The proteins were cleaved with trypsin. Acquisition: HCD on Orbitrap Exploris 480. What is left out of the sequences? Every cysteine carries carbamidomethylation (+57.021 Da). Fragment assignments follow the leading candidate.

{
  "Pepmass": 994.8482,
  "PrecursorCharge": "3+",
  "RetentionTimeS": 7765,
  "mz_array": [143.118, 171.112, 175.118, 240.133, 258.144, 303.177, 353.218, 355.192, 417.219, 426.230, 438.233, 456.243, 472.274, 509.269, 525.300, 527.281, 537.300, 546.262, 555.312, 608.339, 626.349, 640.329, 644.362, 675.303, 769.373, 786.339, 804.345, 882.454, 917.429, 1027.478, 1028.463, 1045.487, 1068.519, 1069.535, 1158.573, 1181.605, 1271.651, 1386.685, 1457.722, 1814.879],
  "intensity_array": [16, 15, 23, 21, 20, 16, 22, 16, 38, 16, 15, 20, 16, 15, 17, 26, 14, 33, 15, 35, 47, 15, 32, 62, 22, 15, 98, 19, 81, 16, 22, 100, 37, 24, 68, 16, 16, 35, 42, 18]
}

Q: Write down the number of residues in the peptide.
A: Its length is 28 residues.

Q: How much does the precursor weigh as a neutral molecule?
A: Mass (neutral) 2981.523 Da, computed as (m/z − 1.00728) × 3.

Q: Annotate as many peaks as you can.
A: 143.118 a2, 171.112 b2, 175.118 y1, 240.133 b3-18, 258.144 b3, 303.177 y2, 353.218 b4-18, 417.219 y3, 426.230 int(PSVAA), 472.274 b5, 525.300 int(PSVAAV), 546.262 y4, 555.312 b6-18, 626.349 b7-18, 644.362 b7, 675.303 y5, 786.339 y6-18, 804.345 y6, 917.429 y7, 1027.478 y8-18, 1028.463 y8-17, 1045.487 y8, 1069.535 y19-17^2+, 1158.573 y9, 1271.651 y10, 1386.685 y11, 1457.722 y12, 1814.879 y15

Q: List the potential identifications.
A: AVSITTAPSVAAVDEIADLLQLEEENQR
Probability: 0.99
Runners-up: nothing close